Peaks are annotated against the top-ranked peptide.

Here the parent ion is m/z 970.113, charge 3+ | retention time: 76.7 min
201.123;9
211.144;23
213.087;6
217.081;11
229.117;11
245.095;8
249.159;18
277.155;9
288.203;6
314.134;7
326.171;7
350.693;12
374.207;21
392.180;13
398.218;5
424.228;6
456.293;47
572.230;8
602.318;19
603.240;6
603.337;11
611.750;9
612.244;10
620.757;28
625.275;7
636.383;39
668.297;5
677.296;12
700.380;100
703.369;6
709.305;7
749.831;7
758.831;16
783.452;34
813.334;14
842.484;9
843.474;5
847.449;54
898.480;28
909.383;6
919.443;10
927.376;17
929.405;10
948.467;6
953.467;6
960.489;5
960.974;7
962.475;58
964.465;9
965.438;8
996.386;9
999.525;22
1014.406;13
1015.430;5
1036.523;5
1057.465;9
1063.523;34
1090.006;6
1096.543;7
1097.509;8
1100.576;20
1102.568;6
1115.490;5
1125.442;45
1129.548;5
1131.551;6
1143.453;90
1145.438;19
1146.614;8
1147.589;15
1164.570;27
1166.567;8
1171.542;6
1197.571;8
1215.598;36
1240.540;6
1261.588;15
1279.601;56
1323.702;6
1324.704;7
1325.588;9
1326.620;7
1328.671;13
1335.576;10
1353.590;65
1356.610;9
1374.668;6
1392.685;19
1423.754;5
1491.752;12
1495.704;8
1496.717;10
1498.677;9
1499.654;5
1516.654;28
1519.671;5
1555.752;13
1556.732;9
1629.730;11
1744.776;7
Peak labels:
- 288.203: y2 +IR
- 456.293: y4 +PA
- 700.380: y6 +PM[Oxidation]
- 350.693: y6²⁺
- 847.449: y7 +F
- 424.228: y7²⁺
- 962.475: y8 +D
- 1063.523: y9 +T
- 1164.570: y10 +T
- 1279.601: y11 +D
- 1392.685: y12 +I
- 1555.752: y13 +Y
- 229.117: b2 +EV
- 625.275: b5 +VC[Carbamidomethyl]H
- 813.334: b7 +GM
- 927.376: b8 +N
- 1014.406: b9 +S
- 1143.453: b10 +E
- 572.230: b10²⁺
- 620.757: b11²⁺ +P
- 1353.590: b12 +I
- 677.296: b12²⁺
- 1516.654: b13 +Y
- 758.831: b13²⁺
- 1629.730: b14 +I
- 1744.776: b15 +D
- 636.383: y6-CH4SO
- 783.452: y7-CH4SO
- 898.480: y8-CH4SO
- 999.525: y9-CH4SO
- 1100.576: y10-CH4SO
- 1215.598: y11-CH4SO
- 1261.588: y11-H2O
- 1374.668: y12-H2O
- 1491.752: y13-CH4SO
- 1125.442: b10-H2O
- 611.750: b11-H2O²⁺
- 612.244: b11-NH3²⁺
- 1335.576: b12-H2O
- 668.297: b12-H2O²⁺
- 749.831: b13-H2O²⁺
- 201.123: a2
- 1325.588: a12
- 211.144: int. PI
- 217.081: int. SE
- 245.095: int. PM[Oxidation]
- 249.159: int. IY-CO
- 277.155: int. IY
- 314.134: int. SEP
- 374.207: int. PIY
- 392.180: int. YID
- 602.318: int. PIYID
- 703.369: int. PIYIDT
Putative IDs:
1. EVVC[Carbamidomethyl]HGMNSEPIYIDTTDFPM[Oxidation]PAIR [secure, 99%]
Matched intensity: 77%
Cleavages seen: 17 of 24
Protein match: Cytochrome c oxidase subunit 4 (100117406, A0A7M7QN29)
Species: Nasonia vitripennis
Residues whose order the peaks leave open: E1-V2, V3-H5, G6-M7, P20-M21, P22-A23, I24-R25

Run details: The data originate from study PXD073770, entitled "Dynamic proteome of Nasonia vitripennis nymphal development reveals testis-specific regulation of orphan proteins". organism=Nasonia vitripennis. The proteins underwent trypsin digestion. Spectrometer: Q Exactive HF.